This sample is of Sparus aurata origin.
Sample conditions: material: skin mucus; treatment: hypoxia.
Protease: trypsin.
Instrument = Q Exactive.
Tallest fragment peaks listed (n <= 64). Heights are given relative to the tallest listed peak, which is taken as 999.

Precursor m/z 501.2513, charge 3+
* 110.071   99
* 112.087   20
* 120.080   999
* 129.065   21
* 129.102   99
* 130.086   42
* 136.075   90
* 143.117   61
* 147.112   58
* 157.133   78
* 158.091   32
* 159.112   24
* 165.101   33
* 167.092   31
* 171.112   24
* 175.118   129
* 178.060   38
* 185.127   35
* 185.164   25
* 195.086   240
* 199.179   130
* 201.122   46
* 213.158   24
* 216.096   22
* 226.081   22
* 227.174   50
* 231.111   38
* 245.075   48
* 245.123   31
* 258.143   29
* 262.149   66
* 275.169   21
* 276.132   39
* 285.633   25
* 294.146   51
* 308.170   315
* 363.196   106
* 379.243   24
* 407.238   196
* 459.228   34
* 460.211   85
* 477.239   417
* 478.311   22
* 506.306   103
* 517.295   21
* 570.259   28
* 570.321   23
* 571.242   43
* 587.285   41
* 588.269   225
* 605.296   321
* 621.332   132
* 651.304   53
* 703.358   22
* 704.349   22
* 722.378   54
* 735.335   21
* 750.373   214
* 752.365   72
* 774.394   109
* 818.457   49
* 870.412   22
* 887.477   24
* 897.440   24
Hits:
1. GHIVVDEFQNTSR (prob. 0.99)
Elemental formula: C64H100N20O22
Calculated monoisotopic mass: 1500.7321 Da
Mass error: -0.0 ppm
Measured neutral mass: 1500.732 Da
Order taken from the database: G1-H2
Identified fragments: 110.071 is imm(H), 112.087 is imm(R-NH3), 120.080 is imm(F), 158.091 is y1-NH3+, 167.092 is a2+, 175.118 is y1+, 185.164 is int IV-CO, 195.086 is b2+, 213.158 is int IV, 216.096 is int NT, 245.075 is int DE, 245.123 is y2-NH3+, 262.149 is y2+, 276.132 is int FQ, 294.146 is y5-H2O++, 308.170 is b3+, 363.196 is y3+, 379.243 is a4+, 407.238 is b4+, 459.228 is y4-H2O+, 460.211 is y4-NH3+, 477.239 is y4+, 478.311 is a5+, 506.306 is b5+, 587.285 is y5-H2O+, 588.269 is y5-NH3+, 605.296 is y5+, 621.332 is b6+, 722.378 is a7+, 735.335 is y6-NH3+, 750.373 is b7+, 752.365 is y6+, 897.440 is b8+